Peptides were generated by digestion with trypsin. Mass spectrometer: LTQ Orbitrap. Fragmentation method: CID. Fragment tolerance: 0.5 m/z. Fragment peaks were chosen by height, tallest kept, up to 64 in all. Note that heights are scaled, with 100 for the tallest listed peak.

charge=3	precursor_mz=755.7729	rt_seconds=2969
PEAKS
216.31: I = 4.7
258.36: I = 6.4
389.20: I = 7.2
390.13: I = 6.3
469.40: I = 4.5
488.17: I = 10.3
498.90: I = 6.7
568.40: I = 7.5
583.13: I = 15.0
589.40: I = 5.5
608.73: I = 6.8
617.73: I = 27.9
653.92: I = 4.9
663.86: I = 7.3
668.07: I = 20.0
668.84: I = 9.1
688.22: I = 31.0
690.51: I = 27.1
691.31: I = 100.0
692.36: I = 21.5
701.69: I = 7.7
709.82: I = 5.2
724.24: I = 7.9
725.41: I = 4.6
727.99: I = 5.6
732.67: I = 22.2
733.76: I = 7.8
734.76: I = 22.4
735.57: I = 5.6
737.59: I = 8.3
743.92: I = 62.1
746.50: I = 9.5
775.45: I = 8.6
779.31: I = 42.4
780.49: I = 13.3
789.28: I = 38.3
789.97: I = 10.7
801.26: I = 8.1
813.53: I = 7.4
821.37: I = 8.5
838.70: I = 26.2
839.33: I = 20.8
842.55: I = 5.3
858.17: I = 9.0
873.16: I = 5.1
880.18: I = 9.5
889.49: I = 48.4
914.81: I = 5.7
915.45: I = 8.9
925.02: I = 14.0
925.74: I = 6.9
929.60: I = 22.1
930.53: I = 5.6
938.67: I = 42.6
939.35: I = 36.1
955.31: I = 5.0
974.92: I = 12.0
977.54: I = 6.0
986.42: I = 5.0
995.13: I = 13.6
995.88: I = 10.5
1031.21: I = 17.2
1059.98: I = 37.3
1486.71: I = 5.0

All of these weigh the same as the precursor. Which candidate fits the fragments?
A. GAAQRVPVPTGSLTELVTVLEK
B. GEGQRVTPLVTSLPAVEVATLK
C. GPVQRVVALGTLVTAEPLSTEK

A - GAAQRVPVPTGSLTELVTVLEK. Matching the b and y ions to the spectrum gives 22 for A, 5 for B and 4 for C.

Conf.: 99%
Assigned peaks:
* 389.20 = y3 +LEK
* 488.17 = y4 +V
* 589.40 = y5 +T
* 688.22 = y6 +V
* 801.26 = y7 +L
* 1031.21 = y9 +TE
* 1486.71 = y14
* 743.92 = y14^2
* 583.13 = b6
* 779.31 = b8 +PV
* 977.54 = b10 +PT
* 617.73 = b13^2 +GSL
* 668.07 = b14^2 +T
* 732.67 = b15^2 +E
* 789.28 = b16^2 +L
* 838.70 = b17^2 +V
* 889.49 = b18^2 +T
* 938.67 = b19^2 +V
* 1059.98 = b21^2 +LE
* 734.76 = y14-H2O^2
* 608.73 = b13-H2O^2
* 986.42 = b20-H2O^2
* 780.49 = b8 isotope